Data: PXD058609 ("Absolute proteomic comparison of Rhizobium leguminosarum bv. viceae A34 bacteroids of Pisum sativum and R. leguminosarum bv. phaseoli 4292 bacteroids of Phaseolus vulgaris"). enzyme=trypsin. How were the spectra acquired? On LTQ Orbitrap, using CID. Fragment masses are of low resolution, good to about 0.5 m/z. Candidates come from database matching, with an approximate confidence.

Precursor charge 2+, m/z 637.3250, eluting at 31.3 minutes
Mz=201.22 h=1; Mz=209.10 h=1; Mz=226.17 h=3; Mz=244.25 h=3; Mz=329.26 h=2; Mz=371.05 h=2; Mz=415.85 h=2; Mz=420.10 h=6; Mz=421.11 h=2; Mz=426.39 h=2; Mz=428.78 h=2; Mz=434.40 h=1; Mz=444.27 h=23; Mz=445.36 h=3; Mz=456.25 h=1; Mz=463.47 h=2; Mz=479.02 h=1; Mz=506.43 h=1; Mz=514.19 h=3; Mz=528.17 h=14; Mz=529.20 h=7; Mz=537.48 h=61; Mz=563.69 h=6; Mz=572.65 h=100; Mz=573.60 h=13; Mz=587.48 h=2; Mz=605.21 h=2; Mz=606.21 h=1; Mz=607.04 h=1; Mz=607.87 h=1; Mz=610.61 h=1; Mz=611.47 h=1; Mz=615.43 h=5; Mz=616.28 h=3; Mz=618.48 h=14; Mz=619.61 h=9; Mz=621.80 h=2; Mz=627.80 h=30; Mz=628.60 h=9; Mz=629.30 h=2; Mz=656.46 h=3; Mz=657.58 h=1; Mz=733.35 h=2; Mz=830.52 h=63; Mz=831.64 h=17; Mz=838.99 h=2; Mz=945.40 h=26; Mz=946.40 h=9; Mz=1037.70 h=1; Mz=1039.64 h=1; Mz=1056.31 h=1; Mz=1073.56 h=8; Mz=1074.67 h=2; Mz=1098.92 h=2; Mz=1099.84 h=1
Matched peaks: 618.48 [y5], 733.35 [y6], 830.52 [y7], 415.85 [y7++], 945.40 [y8], 1073.56 [y9], 537.48 [y9++], 444.27 [b4], 656.46 [b6], 514.19 [y4-NH3], 528.17 [y9-H2O++], 445.36 [b4 M+1], 657.58 [b6 M+1], 831.64 [y7 M+1], 946.40 [y8 M+1], 1074.67 [y9 M+1]
Peptide matches:
1. TVKDPDSNIER: 99%
PTMs: none; Chemical formula: C52H88N16O21; Precursor mass error: +3.5 ppm; Bonds covered: 5 of 10; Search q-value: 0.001; Protein match: Acetylglutamate kinase (argB, B5ZN33); Observed mass: 1272.635 Da